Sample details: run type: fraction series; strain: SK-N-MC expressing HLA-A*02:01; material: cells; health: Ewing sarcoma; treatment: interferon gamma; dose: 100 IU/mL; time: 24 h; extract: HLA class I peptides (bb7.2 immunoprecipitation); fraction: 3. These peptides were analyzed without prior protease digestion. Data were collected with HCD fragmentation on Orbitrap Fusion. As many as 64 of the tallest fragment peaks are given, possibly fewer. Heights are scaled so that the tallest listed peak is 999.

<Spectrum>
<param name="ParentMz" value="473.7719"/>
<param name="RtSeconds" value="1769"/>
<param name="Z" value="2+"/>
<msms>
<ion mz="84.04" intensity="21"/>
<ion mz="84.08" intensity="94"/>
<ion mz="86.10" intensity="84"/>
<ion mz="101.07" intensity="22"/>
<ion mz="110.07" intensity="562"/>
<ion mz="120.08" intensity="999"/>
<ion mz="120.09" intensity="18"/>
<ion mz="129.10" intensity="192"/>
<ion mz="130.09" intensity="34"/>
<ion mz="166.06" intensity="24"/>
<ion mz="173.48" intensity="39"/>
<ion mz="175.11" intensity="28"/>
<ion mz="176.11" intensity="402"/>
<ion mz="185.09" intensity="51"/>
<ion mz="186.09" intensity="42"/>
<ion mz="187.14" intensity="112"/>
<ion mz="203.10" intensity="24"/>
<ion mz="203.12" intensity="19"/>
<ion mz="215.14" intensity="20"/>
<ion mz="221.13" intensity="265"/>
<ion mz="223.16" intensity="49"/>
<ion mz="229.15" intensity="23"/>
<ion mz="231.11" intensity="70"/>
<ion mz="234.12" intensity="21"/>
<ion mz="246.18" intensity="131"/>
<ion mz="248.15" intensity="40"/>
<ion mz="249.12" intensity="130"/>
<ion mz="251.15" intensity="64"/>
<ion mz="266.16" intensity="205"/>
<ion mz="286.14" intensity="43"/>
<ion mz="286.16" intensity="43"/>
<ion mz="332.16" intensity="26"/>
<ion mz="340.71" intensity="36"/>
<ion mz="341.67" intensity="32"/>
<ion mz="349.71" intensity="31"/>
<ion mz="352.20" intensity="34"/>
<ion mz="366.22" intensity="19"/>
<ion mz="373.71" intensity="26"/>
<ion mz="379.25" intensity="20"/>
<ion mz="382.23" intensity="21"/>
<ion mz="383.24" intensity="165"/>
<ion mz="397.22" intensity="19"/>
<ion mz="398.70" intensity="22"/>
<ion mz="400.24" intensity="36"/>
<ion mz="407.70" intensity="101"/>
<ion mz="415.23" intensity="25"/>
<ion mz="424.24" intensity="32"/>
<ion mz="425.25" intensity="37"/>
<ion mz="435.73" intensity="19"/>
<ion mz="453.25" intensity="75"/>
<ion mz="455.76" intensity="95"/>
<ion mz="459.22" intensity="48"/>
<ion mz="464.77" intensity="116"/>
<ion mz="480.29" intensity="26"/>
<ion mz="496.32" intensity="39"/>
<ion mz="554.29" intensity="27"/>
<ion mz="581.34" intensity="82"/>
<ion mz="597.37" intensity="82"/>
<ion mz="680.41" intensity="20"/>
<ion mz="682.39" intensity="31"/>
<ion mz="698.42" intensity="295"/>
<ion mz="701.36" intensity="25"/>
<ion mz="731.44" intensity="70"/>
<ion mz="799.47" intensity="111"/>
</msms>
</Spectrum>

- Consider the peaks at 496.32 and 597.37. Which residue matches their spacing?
  Taking the difference yields 101.05, in agreement with threonine (T), residue mass 101.05.

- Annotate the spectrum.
  246.18 -> y2, 383.24 -> y3, 496.32 -> y4, 597.37 -> y5, 698.42 -> y6, 349.71 -> y6²⁺, 799.47 -> y7, 400.24 -> y7²⁺, 249.12 -> b2, 701.36 -> b6, 415.23 -> b7²⁺, 229.15 -> y2-NH3, 680.41 -> y6-H2O, 340.71 -> y6-H2O²⁺, 231.11 -> b2-H2O, 332.16 -> b3-H2O, 221.13 -> a2, 464.77 -> precursor-H2O²⁺, 175.11 -> int(TT-CO), 185.09 -> int(TT-H2O), 187.14 -> int(TI-CO), 203.10 -> int(TT), 215.14 -> int(TI), 223.16 -> int(IH-CO), 251.15 -> int(IH), 266.16 -> int(HK), 352.20 -> int(TIH), 379.25 -> int(IHK), 453.25 -> int(TTIH), 480.29 -> int(TIHK), 84.08 -> imm. K-NH3, 86.10 -> imm. L/I, 110.07 -> imm. H, 120.08 -> imm. F

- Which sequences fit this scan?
  FTTTIHKV
Confidence in the match: confident

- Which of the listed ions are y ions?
  y2, y3, y4, y5, y6 and y7.

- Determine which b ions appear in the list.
  b2, b6 and b7.